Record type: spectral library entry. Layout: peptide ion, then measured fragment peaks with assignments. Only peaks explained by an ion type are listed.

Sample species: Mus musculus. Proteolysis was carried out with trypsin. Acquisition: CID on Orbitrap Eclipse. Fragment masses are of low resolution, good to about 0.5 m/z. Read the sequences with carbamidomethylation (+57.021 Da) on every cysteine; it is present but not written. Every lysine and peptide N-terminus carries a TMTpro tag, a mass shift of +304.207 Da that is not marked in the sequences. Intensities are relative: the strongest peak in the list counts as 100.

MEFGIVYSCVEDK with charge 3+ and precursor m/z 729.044
451.45	100	y1
452.32	8	y1 iso1
491.23	12	b6^2+
521.30	6	y6^2+
566.47	39	y2
567.57	6	y2 iso1
573.05	36	b7^2+
652.51	4	y8^2+
677.46	13	y3-18
678.48	6	y3-18 iso1
687.38	10	b9-18^2+
695.40	47	y3
700.32	25	y9-17^2+ or y9-18^2+
746.29	11	b10^2+
769.44	4	b4
794.45	10	y4
810.38	11	b11^2+
882.48	22	b5
981.59	34	b6
982.60	19	b6 iso1
1144.57	13	b7
1145.72	5	b7 iso1
1231.74	6	b8
1232.59	5	b8 iso1
Confidence in the match: 99%

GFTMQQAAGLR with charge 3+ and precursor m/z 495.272
175.12	8	y1
288.27	5	y2
345.29	35	y3
362.26	32	b1
371.30	27	b4^2+
372.30	31	y7^2+
416.35	66	y4
426.28	16	b5-18^2+
435.53	27	b5^2+
437.80	11	y8^2+
487.45	51	y5
534.98	100	b7^2+
570.51	46	b8^2+
592.44	16	b3-18
598.89	31	b9^2+
610.50	51	b3
615.39	39	y6
655.62	25	b10^2+
723.43	4	b4-18
741.40	35	b4
742.33	8	b4 iso1
743.41	26	y7
744.45	4	y7 iso1
869.52	11	b5
Confidence in the match: 99%